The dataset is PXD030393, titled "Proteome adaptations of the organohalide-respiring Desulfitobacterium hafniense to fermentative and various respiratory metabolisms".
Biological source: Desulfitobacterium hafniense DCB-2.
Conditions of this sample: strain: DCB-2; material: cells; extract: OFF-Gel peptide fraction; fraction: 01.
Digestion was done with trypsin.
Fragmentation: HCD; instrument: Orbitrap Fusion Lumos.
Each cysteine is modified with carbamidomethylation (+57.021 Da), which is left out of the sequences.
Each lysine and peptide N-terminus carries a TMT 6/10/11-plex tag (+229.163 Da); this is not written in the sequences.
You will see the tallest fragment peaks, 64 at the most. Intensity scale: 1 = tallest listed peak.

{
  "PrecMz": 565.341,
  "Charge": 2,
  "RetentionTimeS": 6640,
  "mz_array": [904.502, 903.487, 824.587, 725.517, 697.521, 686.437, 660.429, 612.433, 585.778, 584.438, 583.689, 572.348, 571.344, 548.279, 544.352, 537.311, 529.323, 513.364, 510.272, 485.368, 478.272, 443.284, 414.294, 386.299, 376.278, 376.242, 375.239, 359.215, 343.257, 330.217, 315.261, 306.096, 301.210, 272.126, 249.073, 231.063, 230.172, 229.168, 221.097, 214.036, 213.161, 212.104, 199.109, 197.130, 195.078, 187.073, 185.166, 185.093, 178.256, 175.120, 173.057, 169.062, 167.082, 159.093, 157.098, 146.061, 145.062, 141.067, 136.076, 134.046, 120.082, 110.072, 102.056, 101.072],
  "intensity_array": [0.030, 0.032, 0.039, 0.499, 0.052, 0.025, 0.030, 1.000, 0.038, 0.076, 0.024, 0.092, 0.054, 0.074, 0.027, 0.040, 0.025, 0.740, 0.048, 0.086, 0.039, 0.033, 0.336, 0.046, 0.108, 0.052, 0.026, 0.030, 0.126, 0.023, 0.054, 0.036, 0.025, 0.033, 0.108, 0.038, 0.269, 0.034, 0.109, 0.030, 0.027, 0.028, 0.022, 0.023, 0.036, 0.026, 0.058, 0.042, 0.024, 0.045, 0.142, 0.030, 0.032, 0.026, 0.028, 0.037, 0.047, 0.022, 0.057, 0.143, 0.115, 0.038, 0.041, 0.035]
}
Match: LAVVLVGDD, 0.99
Formula: C48[13C]4H89N10[15N]O16; Explained intensity: 70%; Backbone bonds with an ion: 8 of 8; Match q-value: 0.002; Termini: one end was not made by the enzyme; Stretches of unproven order: none
Peaks accounted for: 134.05 y1, 249.07 y2, 306.10 y3, 343.26 b1, 414.29 b2, 513.36 b3, 612.43 b4, 725.52 b5, 824.59 b6, 231.06 y2-H2O, 315.26 a1, 386.30 a2, 485.37 a3, 584.44 a4, 697.52 a5, 145.06 internal GD-CO, 157.10 internal VG, 173.06 internal GD, 185.17 internal VL-CO, 213.16 internal VL, 272.13 internal VGD, 230.17 cleaved tag